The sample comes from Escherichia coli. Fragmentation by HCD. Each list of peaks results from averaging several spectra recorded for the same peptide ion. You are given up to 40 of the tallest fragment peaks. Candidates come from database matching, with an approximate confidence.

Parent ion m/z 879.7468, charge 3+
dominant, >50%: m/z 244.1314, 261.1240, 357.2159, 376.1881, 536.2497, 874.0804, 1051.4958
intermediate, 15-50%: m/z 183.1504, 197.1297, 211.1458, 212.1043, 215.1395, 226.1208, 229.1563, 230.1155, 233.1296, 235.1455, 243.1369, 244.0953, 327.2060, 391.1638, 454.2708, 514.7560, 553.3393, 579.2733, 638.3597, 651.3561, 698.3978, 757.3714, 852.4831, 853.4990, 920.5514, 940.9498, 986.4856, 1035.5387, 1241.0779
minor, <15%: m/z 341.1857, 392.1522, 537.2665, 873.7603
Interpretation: RYTDMPMLVMLEERDGYYAAGR [0.90]
Chemical formula: C114H177N31O35S3; Theoretical neutral mass: 2636.2185 Da; Share of listed intensity explained: 26%; Protein: Respiratory nitrate reductase 1 alpha chain (narG, P09152)
Peak assignments: 757.3714 is y7 | 514.7560 is y9^2+ | 579.2733 is y10^2+ | 1051.4958 is y18^2+ | 1241.0779 is y21^2+ | 536.2497 is b4 | 940.9498 is b15^2+ | 873.7603 is parent-18^3+ | 874.0804 is parent-17^3+